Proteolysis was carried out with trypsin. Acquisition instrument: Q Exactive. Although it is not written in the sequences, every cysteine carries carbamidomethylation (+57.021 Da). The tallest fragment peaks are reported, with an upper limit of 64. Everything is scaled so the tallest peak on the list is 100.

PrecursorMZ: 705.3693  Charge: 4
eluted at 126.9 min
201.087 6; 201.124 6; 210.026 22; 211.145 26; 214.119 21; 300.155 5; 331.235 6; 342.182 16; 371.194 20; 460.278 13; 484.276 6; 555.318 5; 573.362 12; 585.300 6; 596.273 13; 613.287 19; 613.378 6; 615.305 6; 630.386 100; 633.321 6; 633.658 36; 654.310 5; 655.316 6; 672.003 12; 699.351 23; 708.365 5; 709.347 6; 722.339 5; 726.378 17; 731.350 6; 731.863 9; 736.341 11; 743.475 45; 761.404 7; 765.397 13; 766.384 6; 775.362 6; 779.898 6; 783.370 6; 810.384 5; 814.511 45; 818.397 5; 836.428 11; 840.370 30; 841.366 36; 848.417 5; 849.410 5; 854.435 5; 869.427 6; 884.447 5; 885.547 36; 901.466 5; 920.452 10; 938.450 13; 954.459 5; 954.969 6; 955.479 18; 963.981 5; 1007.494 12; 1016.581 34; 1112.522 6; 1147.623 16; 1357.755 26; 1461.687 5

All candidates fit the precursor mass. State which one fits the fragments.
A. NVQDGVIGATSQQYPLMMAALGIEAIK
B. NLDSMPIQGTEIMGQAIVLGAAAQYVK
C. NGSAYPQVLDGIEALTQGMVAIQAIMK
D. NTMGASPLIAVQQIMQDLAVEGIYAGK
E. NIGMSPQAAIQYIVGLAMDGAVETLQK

Answer A: NVQDGVIGATSQQYPLMMAALGIEAIK.

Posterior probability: 0.99
Fragment matches:
* 331.235 = y3
* 460.278 = y4
* 573.362 = y5
* 630.386 = y6
* 743.475 = y7
* 814.511 = y8
* 885.547 = y9
* 1016.581 = y10
* 1147.623 = y11
* 1357.755 = y13
* 214.119 = b2
* 342.182 = b3
* 613.287 = b6
* 726.378 = b7
* 854.435 = b9
* 955.479 = b10
* 1461.687 = b14
* 596.273 = b6-NH3
* 708.365 = b7-H2O
* 709.347 = b7-NH3
* 765.397 = b8-H2O
* 766.384 = b8-NH3
* 836.428 = b9-H2O
* 938.450 = b10-NH3
* 585.300 = a6
* 201.087 = int(EA)
* 211.145 = int(PL)
* 300.155 = int(GIE)
* 371.194 = int(GIEA)